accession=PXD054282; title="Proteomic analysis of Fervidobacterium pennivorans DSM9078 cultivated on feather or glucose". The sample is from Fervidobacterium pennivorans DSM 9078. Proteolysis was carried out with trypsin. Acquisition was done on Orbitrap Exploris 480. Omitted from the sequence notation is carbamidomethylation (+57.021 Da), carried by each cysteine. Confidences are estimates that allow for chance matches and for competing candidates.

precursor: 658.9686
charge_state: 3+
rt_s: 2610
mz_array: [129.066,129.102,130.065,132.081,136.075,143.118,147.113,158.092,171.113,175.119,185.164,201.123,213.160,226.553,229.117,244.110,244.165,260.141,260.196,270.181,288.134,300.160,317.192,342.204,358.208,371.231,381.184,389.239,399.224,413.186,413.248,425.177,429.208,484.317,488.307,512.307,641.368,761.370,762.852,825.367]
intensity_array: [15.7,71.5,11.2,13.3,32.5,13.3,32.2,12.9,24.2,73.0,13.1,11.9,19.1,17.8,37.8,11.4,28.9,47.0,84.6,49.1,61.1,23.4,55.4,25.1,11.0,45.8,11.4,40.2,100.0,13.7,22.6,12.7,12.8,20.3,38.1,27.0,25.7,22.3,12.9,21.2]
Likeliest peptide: TWVKGWYDNPM(+15.99)RPGHD
Estimated probability: 0.55
Next best: something unlisted [0.45]
What each peak is: 136.075 -> imm Y, 260.141 -> a2, 288.134 -> b2, 413.186 -> y7^2+, 425.177 -> y4, 761.370 -> y7-CH4SO, 825.367 -> y7